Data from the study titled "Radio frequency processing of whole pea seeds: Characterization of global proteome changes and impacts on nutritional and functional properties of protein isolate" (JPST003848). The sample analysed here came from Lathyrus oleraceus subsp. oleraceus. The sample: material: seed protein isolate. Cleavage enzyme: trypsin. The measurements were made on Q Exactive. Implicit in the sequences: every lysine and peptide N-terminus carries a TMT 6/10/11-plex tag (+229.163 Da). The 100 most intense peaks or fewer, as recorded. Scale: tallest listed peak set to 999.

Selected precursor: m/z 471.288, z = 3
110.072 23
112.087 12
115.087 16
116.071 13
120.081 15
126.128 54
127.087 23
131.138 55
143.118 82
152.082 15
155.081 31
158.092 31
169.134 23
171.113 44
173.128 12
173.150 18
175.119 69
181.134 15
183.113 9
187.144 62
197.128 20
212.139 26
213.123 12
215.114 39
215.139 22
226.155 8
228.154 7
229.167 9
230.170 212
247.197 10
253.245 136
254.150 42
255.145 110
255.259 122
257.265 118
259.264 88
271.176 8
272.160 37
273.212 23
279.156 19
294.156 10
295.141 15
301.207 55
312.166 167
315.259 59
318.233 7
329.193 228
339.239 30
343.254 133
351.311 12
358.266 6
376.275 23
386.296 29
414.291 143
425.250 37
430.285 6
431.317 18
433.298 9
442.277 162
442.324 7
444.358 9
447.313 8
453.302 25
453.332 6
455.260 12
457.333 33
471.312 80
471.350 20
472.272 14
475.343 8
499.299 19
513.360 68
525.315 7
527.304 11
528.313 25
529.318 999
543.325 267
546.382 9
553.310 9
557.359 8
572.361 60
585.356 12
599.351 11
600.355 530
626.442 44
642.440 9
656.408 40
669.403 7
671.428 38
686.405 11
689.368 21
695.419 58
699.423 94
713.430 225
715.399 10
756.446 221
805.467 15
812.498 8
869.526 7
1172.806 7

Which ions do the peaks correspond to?
112.087 -> immonium R-NH3; 126.128 -> tag reporter; 127.087 -> int GP-CO; 131.138 -> tag reporter; 143.118 -> int AV-CO; 155.081 -> int GP; 158.092 -> y1-NH3; 171.113 -> int AV; 175.119 -> y1; 187.144 -> int LT-CO; 197.128 -> int LT-H2O; 215.139 -> int LT; 230.170 -> tag ion; 254.150 -> int GLT-H2O; 255.145 -> y2-NH3; 272.160 -> int GLT; 312.166 -> y3-NH3; 315.259 -> a1; 329.193 -> y3; 343.254 -> b1; 386.296 -> a2; 414.291 -> b2; 425.250 -> y4-NH3; 442.277 -> y4; 525.315 -> y5-H2O; 529.318 -> b3; 543.325 -> y5; 572.361 -> a4; 600.355 -> b4; 656.408 -> y6; 671.428 -> a5; 695.419 -> y7-H2O; 699.423 -> b5; 713.430 -> y7; 756.446 -> b6; 812.498 -> y8; 869.526 -> b7

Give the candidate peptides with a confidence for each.
LADAVGLTLGPR (99%)

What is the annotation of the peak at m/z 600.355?
The ion observed at m/z 600.355 is b4. It represents the first 4 residues (LADA), charge 1+.

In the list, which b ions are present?
b1, b2, b3, b4, b5, b6 and b7.

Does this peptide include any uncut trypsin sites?
None.